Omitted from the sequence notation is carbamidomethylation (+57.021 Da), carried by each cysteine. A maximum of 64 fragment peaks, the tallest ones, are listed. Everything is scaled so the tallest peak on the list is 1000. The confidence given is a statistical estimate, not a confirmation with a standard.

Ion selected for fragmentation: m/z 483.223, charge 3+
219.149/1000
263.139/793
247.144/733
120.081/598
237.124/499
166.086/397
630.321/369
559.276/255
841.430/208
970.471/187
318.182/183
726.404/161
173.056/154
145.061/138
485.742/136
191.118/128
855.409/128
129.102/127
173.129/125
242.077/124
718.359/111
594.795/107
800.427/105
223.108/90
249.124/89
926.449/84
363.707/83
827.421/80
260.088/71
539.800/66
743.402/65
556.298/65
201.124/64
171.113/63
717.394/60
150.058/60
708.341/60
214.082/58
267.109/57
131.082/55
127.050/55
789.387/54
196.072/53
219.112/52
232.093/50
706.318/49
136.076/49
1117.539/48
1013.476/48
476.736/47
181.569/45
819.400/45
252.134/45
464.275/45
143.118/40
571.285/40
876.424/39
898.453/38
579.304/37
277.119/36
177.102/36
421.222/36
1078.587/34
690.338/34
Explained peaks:
- 166.086: y1+ +F
- 263.139: y2+ +P
- 556.298: y4+ +RH
- 726.404: y6+ +GL
- 363.707: y6++
- 841.430: y7+ +D
- 421.222: y7++
- 970.471: y8+ +E
- 485.742: y8++
- 1117.539: y9+ +F
- 559.276: y9++
- 594.795: y10++ +A
- 173.056: b2+ +DG
- 260.088: b3+ +S
- 476.736: y8-H2O++
- 242.077: b3-H2O+
- 145.061: a2+
- 232.093: a3+
- 143.118: internal GL-CO
- 171.113: internal GL
- 191.118: internal AF-CO
- 219.112: internal AF
- 249.124: internal FE-CO
- 277.119: internal FE
- 464.275: internal GLRH
- 120.081: imm F
Proposed sequence: DGSAFEDGLRHPF [confident, 99%]
Explained intensity: 46% | Cleavages seen: 9 of 12 | Termini: one end was not made by the enzyme

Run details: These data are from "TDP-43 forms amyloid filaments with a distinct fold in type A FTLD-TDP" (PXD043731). The sample analysed here came from Homo sapiens. Proteins were proteolysed with chymotrypsin. Note that the data were acquired on Orbitrap Eclipse with HCD fragmentation.